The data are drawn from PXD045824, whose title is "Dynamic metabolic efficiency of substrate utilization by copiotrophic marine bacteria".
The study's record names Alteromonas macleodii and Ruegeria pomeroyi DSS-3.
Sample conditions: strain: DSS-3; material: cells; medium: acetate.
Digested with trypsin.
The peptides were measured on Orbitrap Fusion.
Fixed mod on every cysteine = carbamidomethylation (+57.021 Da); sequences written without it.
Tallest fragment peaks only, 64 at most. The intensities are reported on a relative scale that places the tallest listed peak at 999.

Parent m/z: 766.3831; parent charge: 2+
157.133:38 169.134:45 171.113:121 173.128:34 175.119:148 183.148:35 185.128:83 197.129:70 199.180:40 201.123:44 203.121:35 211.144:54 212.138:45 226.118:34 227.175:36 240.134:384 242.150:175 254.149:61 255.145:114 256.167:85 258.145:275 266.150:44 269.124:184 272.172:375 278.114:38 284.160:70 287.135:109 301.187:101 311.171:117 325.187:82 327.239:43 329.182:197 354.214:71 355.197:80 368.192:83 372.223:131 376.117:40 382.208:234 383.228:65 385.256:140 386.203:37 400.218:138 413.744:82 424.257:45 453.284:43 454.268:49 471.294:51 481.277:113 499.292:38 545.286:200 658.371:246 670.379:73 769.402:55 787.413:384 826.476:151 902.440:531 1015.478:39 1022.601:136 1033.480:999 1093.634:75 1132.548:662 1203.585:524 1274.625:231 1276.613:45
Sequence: GSIAAVMDELCLPR - 0.99
Elemental formula: C64H110N18O21S2 | Precursor mass error: -1.2 ppm | Intensity explained: 75% | Cleavages seen: 11 of 13 | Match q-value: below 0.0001 | Protein match: C4-dicarboxylate transport transcriptional regulatory protein DctD (dctD-1, Q5LS76) | Protein's organism: Ruegeria pomeroyi | Observed mass: 1530.752 Da | Residues whose order the peaks leave open: G1-I3
Matched peaks: 1033.480 is y8 | 1132.548 is y9 | 902.440 is y7 | 1203.585 is y10 | 240.134 is b3-H2O | 787.413 is y6 | 272.172 is y2 | 258.145 is b3 | 658.371 is y5 | 382.208 is b5-H2O | 1274.625 is y11 | 545.286 is y4 | 329.182 is b4 | 175.119 is y1 | 385.256 is y3 | 400.218 is b5 | 372.223 is a5 | 311.171 is b4-H2O | 255.145 is y2-NH3 | 481.277 is b6-H2O | 301.187 is a4 | 256.167 is int IAA | 185.128 is int IA | 769.402 is y6-H2O | 211.144 is int LP | 471.294 is a6 | 201.123 is int SI | 376.117 is int MDE | 1015.478 is y8-H2O | 157.133 is int IA-CO | 499.292 is b6 | 183.148 is int LP-CO | 173.128 is int SI-CO
Probable co-eluting peptide: VAALLSGDVDFIAPVPPTDLKR, 3+, precursor 765.43. Ions: 171.113 is b2 | 242.150 is b3 | 826.476 is y7 | 1022.601 is y9 | 1093.634 is y10